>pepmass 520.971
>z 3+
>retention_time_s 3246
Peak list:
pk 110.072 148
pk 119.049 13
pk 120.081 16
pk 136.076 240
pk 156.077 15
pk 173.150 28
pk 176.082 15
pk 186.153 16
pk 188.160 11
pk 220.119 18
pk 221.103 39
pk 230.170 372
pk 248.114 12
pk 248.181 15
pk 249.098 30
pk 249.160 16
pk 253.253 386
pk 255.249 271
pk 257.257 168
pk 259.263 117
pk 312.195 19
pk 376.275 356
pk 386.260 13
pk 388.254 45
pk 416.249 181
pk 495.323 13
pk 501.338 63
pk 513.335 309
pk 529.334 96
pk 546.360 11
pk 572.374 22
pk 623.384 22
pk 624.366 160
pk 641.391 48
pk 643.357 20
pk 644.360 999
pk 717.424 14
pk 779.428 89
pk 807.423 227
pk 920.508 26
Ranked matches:
1. (tmt)-WIDYIQHK(tmt) - confident, 99%
Modified residues: a TMT 6/10/11-plex tag on the N-terminus and a TMT 6/10/11-plex tag on K8
Elemental formula: C69[13C]8H115N15[15N]2O17
Monoisotopic mass: 1559.8866 Da
Intensity explained: 73%
Backbone bonds with an ion: 7 of 7
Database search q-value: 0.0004
What each peak is: imm(H) at 110.07, imm(Y) at 136.08, cleaved tag at 230.17, y1 at 376.28, a1 at 388.25, b1 at 416.25, y2-H2O at 495.32, a2 at 501.34, y2 at 513.34, b2 at 529.33, y3-H2O at 623.38, y3-NH3 at 624.37, y3 at 641.39, b3 at 644.36, a4 at 779.43, b4 at 807.42, b5 at 920.51

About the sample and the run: Organism of origin: Lathyrus oleraceus subsp. oleraceus. Sample conditions: material: seed protein isolate. Digestion of the proteins employed trypsin. The mass spectrometer was Q Exactive.